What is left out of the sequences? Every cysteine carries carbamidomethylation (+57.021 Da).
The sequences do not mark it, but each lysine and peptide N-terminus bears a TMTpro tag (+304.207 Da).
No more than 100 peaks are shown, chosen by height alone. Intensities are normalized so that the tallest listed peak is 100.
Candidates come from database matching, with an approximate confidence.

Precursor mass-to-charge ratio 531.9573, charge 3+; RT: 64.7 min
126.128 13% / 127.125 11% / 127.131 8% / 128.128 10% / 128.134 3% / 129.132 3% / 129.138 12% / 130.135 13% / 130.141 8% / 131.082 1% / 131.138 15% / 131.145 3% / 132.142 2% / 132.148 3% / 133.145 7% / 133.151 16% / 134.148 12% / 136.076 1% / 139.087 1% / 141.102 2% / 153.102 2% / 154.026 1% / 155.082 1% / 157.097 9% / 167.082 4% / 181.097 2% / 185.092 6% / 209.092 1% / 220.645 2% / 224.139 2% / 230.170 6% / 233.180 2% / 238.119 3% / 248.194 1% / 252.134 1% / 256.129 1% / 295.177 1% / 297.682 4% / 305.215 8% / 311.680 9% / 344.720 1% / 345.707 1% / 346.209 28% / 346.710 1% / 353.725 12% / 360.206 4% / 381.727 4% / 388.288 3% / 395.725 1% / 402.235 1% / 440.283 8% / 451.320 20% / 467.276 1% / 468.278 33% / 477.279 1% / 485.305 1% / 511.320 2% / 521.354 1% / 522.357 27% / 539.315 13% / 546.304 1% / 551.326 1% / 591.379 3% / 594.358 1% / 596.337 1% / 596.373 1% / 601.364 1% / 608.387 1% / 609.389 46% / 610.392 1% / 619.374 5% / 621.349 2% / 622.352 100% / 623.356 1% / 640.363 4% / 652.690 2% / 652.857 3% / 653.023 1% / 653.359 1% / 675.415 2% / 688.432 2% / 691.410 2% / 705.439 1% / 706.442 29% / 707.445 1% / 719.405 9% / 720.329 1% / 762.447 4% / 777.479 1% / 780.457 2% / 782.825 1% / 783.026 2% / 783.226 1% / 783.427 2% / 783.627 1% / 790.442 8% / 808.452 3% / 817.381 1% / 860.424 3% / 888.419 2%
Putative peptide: YAT(+79.97)PAPSAK - confident, 99%
PTMs: phosphorylation on T3; Elemental formula: C57[13C]14H115N12[15N]4O22P; Calculated monoisotopic mass: 1592.8461 Da; Error: +2.5 ppm; Intensity explained: 80%; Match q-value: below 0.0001; From protein: Dihydropyrimidinase-related protein 1 (CRMP1, Q14194); Precursor neutral mass: 1592.850 Da
Peak annotations: 451.320: y1; 522.357: y2; 609.389: y3; 706.442: y4; 353.725: y4^2; 777.479: y5; 468.278: b1; 539.315: b2; 720.329: b3; 817.381: b4; 888.419: b5; 591.379: y3-18; 688.432: y4-18; 344.720: y4-18^2; 622.352: b3-98; 719.405: b4-98; 790.442: b5-98; 440.283: a1; 511.320: a2; 860.424: a5; 157.097: int(PS-28); 167.082: int(PS-18); 185.092: int(PS); 238.119: int(APS-18); 256.129: int(APS); 136.076: immonium Y; 305.215: intact tag; 126.128: tag reporter; 127.125: tag reporter; 127.131: tag reporter; 128.128: tag reporter; 128.134: tag reporter; 129.132: tag reporter; 129.138: tag reporter; 130.135: tag reporter; 130.141: tag reporter; 131.138: tag reporter; 131.145: tag reporter; 132.142: tag reporter; 132.148: tag reporter; 133.145: tag reporter; 133.151: tag reporter; 134.148: tag reporter; 610.392: y3+i; 623.356: b3-98+i; 707.445: y4+i

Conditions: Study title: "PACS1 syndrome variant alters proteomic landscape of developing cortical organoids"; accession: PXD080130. The sample originates from Homo sapiens. Experimental condition: material: cortical organoids. Digest: trypsin. MS instrument: Orbitrap Fusion Lumos | fragmentation: HCD.